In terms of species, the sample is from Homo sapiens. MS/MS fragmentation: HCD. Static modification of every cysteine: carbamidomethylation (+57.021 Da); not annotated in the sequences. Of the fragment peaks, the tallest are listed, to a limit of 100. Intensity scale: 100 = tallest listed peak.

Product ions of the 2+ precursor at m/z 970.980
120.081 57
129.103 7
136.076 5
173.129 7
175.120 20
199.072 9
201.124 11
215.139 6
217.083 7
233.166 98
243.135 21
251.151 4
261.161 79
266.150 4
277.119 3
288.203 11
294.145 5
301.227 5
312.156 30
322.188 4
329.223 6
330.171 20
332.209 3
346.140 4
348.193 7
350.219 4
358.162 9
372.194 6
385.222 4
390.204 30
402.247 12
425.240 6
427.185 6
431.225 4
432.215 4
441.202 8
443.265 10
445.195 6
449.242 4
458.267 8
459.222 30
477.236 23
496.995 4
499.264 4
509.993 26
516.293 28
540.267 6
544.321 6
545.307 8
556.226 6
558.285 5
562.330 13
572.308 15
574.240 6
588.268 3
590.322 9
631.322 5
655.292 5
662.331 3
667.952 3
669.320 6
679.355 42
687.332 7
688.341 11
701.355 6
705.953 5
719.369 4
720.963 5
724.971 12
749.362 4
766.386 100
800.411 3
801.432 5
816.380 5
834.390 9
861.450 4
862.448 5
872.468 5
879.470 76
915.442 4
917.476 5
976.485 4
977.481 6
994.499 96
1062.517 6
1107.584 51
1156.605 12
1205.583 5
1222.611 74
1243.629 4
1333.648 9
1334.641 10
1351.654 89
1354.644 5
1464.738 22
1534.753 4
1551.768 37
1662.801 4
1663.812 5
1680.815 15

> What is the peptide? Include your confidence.
FLESLEDLDLSYNNLR [0.90]

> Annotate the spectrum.
120.081 = imm. F | 136.076 = imm. Y | 173.129 = SL-CO internal | 175.120 = y1 | 199.072 = ES-H2O internal | 201.124 = SL internal | 215.139 = LE-CO internal | 217.083 = ES internal | 233.166 = a2 | 243.135 = LE internal | 261.161 = b2 | 288.203 = y2 | 358.162 = LED internal | 372.194 = b3-H2O | 385.222 = y3-NH3 | 390.204 = b3 | 402.247 = y3 | 445.195 = SLED internal | 449.242 = a4 | 459.222 = b4-H2O | 477.236 = b4 | 499.264 = y4-NH3 | 516.293 = y4 | 572.308 = b5-H2O | 590.322 = b5 | 662.331 = y5-NH3 | 679.355 = y5 | 701.355 = b6-H2O | 719.369 = b6 | 749.362 = y6-NH3 | 766.386 = y6 | 816.380 = b7-H2O | 834.390 = b7 | 862.448 = y7-NH3 | 879.470 = y7 | 976.485 = y8-H2O | 977.481 = y8-NH3 | 994.499 = y8 | 1107.584 = y9 | 1205.583 = y10-NH3 | 1222.611 = y10 | 1333.648 = y11-H2O | 1334.641 = y11-H2O isotope | 1351.654 = y11 | 1464.738 = y12 | 1534.753 = y13-NH3 | 1551.768 = y13 | 1662.801 = y14-H2O | 1663.812 = y14-H2O isotope | 1680.815 = y14

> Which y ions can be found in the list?
y1, y2, y3, y4, y5, y6, y7, y8, y9, y10, y11, y12, y13 and y14.

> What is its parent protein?
Leucine-rich repeat and fibronectin type-III domain-containing protein 4 (LRFN4, Q6PJG9), residues 143 to 158.

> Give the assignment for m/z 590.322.
mz=590.322; ion=b5; description=the first 5 residues (FLESL), charge 1+